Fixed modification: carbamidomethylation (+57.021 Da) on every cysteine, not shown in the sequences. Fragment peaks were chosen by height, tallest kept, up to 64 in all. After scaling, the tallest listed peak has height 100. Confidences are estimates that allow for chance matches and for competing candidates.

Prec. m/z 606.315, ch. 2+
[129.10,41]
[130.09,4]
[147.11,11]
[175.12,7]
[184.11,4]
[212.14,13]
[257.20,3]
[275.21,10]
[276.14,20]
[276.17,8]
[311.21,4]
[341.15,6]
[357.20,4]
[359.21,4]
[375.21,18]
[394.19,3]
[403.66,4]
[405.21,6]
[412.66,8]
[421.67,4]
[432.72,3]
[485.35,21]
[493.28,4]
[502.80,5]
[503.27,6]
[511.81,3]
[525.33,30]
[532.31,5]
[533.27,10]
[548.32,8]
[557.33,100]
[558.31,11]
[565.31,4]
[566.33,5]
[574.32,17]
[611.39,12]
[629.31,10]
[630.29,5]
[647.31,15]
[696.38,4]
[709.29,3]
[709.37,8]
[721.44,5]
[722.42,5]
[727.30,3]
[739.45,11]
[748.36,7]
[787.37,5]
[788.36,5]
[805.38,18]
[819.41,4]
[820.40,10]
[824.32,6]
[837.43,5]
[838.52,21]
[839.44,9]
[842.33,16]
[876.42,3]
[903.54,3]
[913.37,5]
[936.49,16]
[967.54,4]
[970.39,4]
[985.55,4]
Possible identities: {"M[Oxidation]KVQGS[Phospho]PLKK": "almost certain"}
Modified residues: oxidation on M1 and phosphorylation on S6; Molecular formula: C49H91N14O17PS; Calculated mass: 1210.6145 Da; Explained intensity: 61%; Bond coverage: 6 of 9
Marked peaks: 129.10 is y1-H2O; 130.09 is y1-NH3; 147.11 is y1; 212.14 is b2-CH4SO; 257.20 is y2-H2O; 275.21 is y2; 276.14 is b2; 311.21 is b3-CH4SO; 357.20 is b3-H2O; 375.21 is b3; 485.35 is y4; 503.27 is b4; 533.27 is b9^2; 557.33 is prec-H3PO4^2; 574.32 is prec-CH4SO^2; 611.39 is y6-H3PO4; 629.31 is b6-H3PO4; 709.37 is y6; 739.45 is y7-H3PO4; 819.41 is y7-H2O; 820.40 is y7-NH3; 837.43 is y7; 838.52 is y8-H3PO4; 839.44 is b8-H3PO4; 936.49 is y8; 967.54 is b9-H3PO4

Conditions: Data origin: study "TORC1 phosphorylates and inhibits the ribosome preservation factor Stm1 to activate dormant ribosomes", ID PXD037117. Species in the dataset: Saccharomyces cerevisiae and Homo sapiens. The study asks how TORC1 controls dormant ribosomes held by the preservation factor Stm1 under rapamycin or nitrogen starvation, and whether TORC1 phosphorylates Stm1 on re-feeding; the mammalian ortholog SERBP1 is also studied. Sample details: extract: phosphopeptides (Fe(III)-IMAC enrichment). The data come from Orbitrap Fusion Lumos.